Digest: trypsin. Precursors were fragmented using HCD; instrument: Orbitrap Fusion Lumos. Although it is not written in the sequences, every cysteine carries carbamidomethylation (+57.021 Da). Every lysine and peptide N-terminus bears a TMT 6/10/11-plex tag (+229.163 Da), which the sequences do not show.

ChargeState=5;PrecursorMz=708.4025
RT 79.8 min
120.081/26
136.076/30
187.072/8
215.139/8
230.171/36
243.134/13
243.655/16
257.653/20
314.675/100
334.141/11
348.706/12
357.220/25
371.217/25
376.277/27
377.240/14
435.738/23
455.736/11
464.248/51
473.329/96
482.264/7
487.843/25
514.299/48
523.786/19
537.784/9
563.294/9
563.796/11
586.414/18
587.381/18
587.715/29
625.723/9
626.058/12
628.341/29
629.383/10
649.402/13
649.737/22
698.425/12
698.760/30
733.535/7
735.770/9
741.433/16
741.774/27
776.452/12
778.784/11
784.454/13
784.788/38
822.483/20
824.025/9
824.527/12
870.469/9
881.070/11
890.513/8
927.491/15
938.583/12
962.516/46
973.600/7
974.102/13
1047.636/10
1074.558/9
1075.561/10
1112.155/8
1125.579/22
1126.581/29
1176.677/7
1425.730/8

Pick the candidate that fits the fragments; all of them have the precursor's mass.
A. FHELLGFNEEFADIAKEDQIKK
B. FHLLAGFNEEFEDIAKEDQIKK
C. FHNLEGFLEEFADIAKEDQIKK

C fits best. Matched b and y ions: 15 for A, 9 for B and 23 for C.

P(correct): 0.99
Ion assignments:
* 120.081 = Imm-F
* 187.072 = int. EG
* 215.139 = int. LE-CO
* 230.171 = intact tag
* 243.134 = int. LE
* 257.653 = b2 2+
* 314.675 = b3 2+
* 334.141 = int. EGF
* 371.217 = b4 2+
* 376.277 = y1
* 377.240 = b1
* 435.738 = b5 2+
* 455.736 = b6-NH3 2+
* 464.248 = b6 2+
* 487.843 = y4 2+
* 514.299 = b2
* 537.784 = b7 2+
* 587.381 = y9 3+
* 587.715 = y9 3+ 13C
* 625.723 = y10 3+
* 626.058 = y10 3+ 13C
* 628.341 = b3
* 649.402 = y11 3+
* 649.737 = y11 3+ 13C
* 698.425 = y12 3+
* 698.760 = y12 3+ 13C
* 733.535 = y2
* 741.433 = b4
* 784.454 = y14 3+
* 824.025 = y8 2+
* 824.527 = y8 2+ 13C
* 870.469 = b5
* 927.491 = b6
* 973.600 = y11 2+
* 974.102 = y11 2+ 13C
* 1074.558 = b7
* 1075.561 = b7 13C
Apparently also in the isolation window: QLSAFGEYVAEILPK/3 at m/z 708.41, with y2 473.329, y3 586.414, b4 629.383, b5 776.452, b7 962.516, b8 1125.579